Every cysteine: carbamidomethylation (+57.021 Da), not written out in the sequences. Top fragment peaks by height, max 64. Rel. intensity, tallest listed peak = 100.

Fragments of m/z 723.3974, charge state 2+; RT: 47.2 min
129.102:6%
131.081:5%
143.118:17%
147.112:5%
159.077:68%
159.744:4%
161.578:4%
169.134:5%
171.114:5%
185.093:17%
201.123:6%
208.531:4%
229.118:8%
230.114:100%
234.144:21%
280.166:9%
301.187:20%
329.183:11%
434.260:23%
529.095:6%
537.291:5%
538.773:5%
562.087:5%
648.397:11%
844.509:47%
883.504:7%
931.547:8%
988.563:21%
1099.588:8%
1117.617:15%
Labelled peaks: 129.10 y1-H2O; 131.08 a2; 143.12 int AV-CO; 147.11 y1; 159.08 b2; 171.11 int AV; 185.09 int SP; 201.12 int VT; 229.12 int VE; 230.11 b3; 234.14 y2; 301.19 a4; 329.18 b4; 434.26 y4; 648.40 y6; 844.51 y8; 931.55 y9; 988.56 y10; 1099.59 y11-H2O; 1117.62 y11
Candidates:
1) TGAVEGSPVTLSLSK (99%)
Modified residues: none; Elemental formula: C62H108N16O23; Calculated mass: 1444.7773 Da; Intensity explained: 89%; Source protein: S-adenosyl-l-methionine hydroxide adenosyltransferase C-terminal domain-containing protein (HMPREF9195_00383, A0AA87TH62); Stretches of unproven order: T1-G2, P8-V9, T10-L11, S12-L13

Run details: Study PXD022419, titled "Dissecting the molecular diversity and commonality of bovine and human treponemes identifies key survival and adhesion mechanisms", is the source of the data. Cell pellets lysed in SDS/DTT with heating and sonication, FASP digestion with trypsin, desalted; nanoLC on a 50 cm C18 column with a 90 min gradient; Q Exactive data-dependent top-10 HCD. The sample: material: cell pellet. The peptides result from digestion with trypsin. Instrument = Q Exactive.